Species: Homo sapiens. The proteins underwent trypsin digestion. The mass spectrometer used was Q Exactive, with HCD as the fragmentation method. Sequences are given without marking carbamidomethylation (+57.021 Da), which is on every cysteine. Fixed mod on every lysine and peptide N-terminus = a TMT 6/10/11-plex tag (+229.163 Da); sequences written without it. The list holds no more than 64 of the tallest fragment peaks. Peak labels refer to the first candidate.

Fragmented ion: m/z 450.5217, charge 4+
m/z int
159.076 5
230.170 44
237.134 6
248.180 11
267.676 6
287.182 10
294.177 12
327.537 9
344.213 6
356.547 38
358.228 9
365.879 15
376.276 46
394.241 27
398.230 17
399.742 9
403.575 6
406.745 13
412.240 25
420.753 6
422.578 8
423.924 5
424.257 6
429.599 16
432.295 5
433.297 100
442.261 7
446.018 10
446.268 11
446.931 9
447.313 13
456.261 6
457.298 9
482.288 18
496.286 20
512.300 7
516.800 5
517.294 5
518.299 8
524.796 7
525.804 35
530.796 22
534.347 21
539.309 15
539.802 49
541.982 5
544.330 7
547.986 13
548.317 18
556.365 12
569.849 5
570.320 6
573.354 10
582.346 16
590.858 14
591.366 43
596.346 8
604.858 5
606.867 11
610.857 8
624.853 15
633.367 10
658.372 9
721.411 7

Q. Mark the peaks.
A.
* 376.28 = y1
* 433.30 = y2
* 534.35 = y3
* 267.68 = y3^2
* 591.37 = y4
* 606.87 = y10^2
* 344.21 = b1
* 294.18 = b3^2
* 420.75 = b5^2
* 548.32 = b8^2
* 365.88 = b8^3
* 604.86 = b9^2
* 403.58 = b9^3
* 633.37 = b10^2
* 422.58 = b10^3
* 456.26 = b11^3
* 573.35 = y4-H2O
* 287.18 = y4-H2O^2
* 570.32 = b3-NH3
* 412.24 = b5-NH3^2
* 496.29 = b7-NH3^2
* 539.31 = b8-H2O^2
* 539.80 = b8-NH3^2
* 596.35 = b9-NH3^2
* 624.85 = b10-NH3^2
* 446.02 = parent-H2O^4
* 446.27 = parent-NH3^4
* 159.08 = int. AS
* 230.17 = tag ion

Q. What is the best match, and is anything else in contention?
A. NSRPRPASLGTGK
Assignment confidence: near certain

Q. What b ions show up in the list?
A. b1, b3, b5, b8, b9, b10 and b11.

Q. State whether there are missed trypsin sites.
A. No missed sites.

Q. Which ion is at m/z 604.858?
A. The peak at m/z 604.858 belongs to b9^2, i.e. the first 9 residues (NSRPRPASL), charge 2+.

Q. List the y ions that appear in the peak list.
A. y1, y2, y3, y4 and y10.